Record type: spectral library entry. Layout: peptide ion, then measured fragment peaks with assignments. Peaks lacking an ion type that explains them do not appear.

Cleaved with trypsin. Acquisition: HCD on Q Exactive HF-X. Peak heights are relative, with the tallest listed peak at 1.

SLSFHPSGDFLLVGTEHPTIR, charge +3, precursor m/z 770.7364
910.4669=1.000 <y8>
1075.4806=0.632 <b10>
175.1185=0.507 <y1>
623.3691=0.493 <y5>
1009.5354=0.477 <y9>
1188.5593=0.464 <b11>
486.3027=0.403 <y4>
173.1284=0.248 <a2>
1301.6385=0.238 <b12>
417.2153=0.237 <b4-H2O>
201.1229=0.235 <b2>
752.3992=0.233 <y6>
572.2822=0.205 <b5>
1122.6208=0.189 <y10>
928.4199=0.187 <b9>
215.1393=0.157 <int TI>
261.1581=0.154 <int FL>
617.2881=0.152 <int PSGDFL>
455.7458=0.125 <y8++>
504.2109=0.122 <int PSGDF>
Conf.: near certain